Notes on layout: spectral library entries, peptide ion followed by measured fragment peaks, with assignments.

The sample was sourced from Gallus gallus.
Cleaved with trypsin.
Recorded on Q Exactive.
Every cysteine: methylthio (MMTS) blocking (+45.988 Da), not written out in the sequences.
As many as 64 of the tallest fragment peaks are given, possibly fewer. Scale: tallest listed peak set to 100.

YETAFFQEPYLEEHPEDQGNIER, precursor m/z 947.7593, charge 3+
913.419   100.00 "y(15)(2+)", 1057.491   79.05 "y(9)", 136.076   58.15 "immonium Y", 1115.507   50.88 "y(18)(2+)", 120.082   47.66 "immonium F",
293.113   36.06 "b(2)", 1033.461   33.79 "y(17)-NH3(2+)", 1194.549   30.20 "y(10)", 265.118   28.22 "a(2)", 716.370   27.22 "y(6)",
968.936   26.93 "y(16)-H2O(2+)", 473.268   24.18, 977.936   23.16 "y(16)(2+)", 1189.035   22.29 "y(19)(2+)", 376.151   17.96 "b(3)-H2O",
782.463   17.16, 175.119   16.66 "y(1)", 394.162   16.47 "b(3)", 1825.804   14.36, 1041.968   13.70 "y(17)(2+)",
1323.593   13.66 "y(11)", 155.082   13.62 "internal TA-H2O", 949.484   13.45, 320.160   13.10 "internal TAF", 1279.696   12.94,
957.544   12.06, 447.186   11.42 "b(4)-H2O", 129.102   11.27, 631.351   11.21, 173.092   11.10 "internal TA",
110.072   10.65 "immonium H", 1171.599   9.84, 1452.629   9.83 "y(12)", 807.453   9.71, 261.136   9.63,
1224.555   9.39 "y(20)(2+)", 147.104   9.31, 276.134   8.89 "internal FQ", 226.118   8.75, 938.451   8.71,
272.171   8.36, 284.132   8.26, 353.183   8.22, 1275.074   8.14 "y(21)(2+)", 831.395   8.11 "y(7)",
213.087   7.70, 769.351   7.67 "internal PYLEEH", 1565.730   7.55 "y(13)", 335.172   7.14, 597.779   6.90 "y(10)(2+)",
295.158   6.79, 238.119   6.65, 258.109   6.20 "internal QE", 741.344   6.17, 405.177   5.83 "internal FQE",
267.137   5.70, 181.095   5.69, 960.424   5.66 "y(8)", 217.134   5.65, 367.164   5.61,
577.272   5.30, 102.054   5.25 "immonium E", 171.113   5.24, 898.388   5.11
Assignment confidence: 99%

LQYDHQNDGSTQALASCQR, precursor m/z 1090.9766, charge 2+
485.289   100.00, 961.539   67.28, 1081.967   65.61 "precursor-H2O(2+)", 1396.591   63.08 "y(13)", 1167.527   61.63 "y(11)",
831.360   48.57 "y(15)(2+)", 1524.654   41.55 "y(14)", 610.244   34.53 "y(5)", 242.150   32.75 "b(2)", 539.206   31.78 "y(4)",
785.355   25.36 "b(6)", 657.298   24.54 "b(5)", 794.357   24.14 "y(7)", 1282.552   23.33 "y(12)", 110.072   21.93 "immonium H",
723.325   19.32 "y(6)", 175.119   16.04 "y(1)", 225.116   10.23, 131.118   9.64, 266.125   8.01 "internal HQ"
Assignment confidence: 99%